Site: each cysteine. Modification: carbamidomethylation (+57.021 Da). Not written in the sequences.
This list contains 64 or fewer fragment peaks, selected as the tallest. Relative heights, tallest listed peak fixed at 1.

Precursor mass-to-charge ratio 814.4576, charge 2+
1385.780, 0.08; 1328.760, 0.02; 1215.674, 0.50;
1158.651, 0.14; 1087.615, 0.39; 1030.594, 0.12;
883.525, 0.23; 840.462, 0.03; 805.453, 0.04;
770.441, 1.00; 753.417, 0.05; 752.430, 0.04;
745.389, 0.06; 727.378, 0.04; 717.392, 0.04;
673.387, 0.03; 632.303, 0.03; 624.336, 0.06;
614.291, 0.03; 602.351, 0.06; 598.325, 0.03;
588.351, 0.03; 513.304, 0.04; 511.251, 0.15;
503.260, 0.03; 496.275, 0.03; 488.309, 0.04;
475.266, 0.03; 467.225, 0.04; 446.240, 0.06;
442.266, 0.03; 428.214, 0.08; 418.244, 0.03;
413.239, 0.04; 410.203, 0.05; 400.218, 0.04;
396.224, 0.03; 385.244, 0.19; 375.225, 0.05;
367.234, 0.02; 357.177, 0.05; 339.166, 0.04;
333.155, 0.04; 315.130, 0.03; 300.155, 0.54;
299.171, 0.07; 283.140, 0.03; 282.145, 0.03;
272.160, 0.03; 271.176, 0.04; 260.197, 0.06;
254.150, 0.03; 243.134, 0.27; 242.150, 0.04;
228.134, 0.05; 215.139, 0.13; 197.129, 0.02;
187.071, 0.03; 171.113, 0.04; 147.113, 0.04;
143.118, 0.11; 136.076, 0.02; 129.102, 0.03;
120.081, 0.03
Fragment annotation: y1 +K (147.113), y2 +L (260.197), y3 +D (375.225), y4 +L (488.309), y5 +N (602.351), y6 +A (673.387), y7 +P (770.441), y8 +I (883.525), y8++ (442.266), y9 +F (1030.594), y10 +G (1087.615), y11 +A (1158.651), y12 +G (1215.674), y13 +I (1328.760), y14 +G (1385.780), b2 +IQ(deam) (243.134), b3 +G (300.155), b4 +I (413.239), b7 +GAG (598.325), b8 +F (745.389), y1-H2O (129.102), y7-H2O (752.430), y7-NH3 (753.417), b3-H2O (282.145), b8-H2O (727.378), b9-H2O (840.462), a2 (215.139), a3 (272.160), a4 (385.244), a8 (717.392), parent-H2O++ (805.453), internal-GI-CO (143.118), internal-GI (171.113), internal-Q(deam)G (187.071), internal-NL (228.134), internal-IGA (242.150), internal-PAN (283.140), internal-ANL (299.171), internal-GAGF (333.155), internal-Q(deam)GIG (357.177), internal-IPAN (396.224), internal-PANLD (511.251), internal-PANLDL (624.336), imm(F) (120.081)
ID: IQ(deam)GIGAGFIPANLDLK (0.98)
Mods: deamidation on Q2 | Error: +1.6 ppm | Observed mass: 1626.901 Da | Stretches of unproven order: I1-Q2

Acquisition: Enzyme: trypsin. Instrument: Orbitrap Exploris 480 (fragmentation by HCD).